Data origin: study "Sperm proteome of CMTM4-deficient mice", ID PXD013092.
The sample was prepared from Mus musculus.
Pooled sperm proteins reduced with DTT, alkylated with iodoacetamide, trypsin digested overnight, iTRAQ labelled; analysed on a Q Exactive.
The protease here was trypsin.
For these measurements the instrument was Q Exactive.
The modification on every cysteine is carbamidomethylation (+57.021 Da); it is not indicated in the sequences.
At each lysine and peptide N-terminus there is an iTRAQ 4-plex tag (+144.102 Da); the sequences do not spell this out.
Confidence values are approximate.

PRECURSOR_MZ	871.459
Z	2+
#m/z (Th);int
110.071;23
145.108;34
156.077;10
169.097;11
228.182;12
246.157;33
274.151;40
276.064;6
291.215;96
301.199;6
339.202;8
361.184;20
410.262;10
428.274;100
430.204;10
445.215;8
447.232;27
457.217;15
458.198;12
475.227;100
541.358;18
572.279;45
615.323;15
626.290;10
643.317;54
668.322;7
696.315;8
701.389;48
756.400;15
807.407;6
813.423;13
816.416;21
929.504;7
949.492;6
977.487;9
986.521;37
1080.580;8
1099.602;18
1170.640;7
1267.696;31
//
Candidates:
- ESNPALGIDCLHK (confident, 99%)
Molecular formula: C69[13C]6H124N20[15N]2O23S
Explained intensity: 91%
Cleavages seen: 12 of 12
Protein match: T-complex protein 1 subunit epsilon (Cct5, P80316)
Position in protein: 484-496
Organism: Mus musculus
Precursor neutral mass: 1740.903 Da
Order not shown by the fragments: none
Ion assignments: 291.22 -> y1, 428.27 -> y2, 541.36 -> y3, 701.39 -> y4, 816.42 -> y5, 929.50 -> y6, 986.52 -> y7, 1099.60 -> y8, 1170.64 -> y9, 1267.70 -> y10, 274.15 -> b1, 361.18 -> b2, 475.23 -> b3, 572.28 -> b4, 643.32 -> b5, 756.40 -> b6, 813.42 -> b7, 410.26 -> y2-H2O, 457.22 -> b3-H2O, 458.20 -> b3-NH3, 626.29 -> b5-NH3, 246.16 -> a1, 447.23 -> a3, 615.32 -> a5, 169.10 -> int PA, 276.06 -> int DC, 339.20 -> int PALG, 110.07 -> imm. H, 145.11 -> tag ion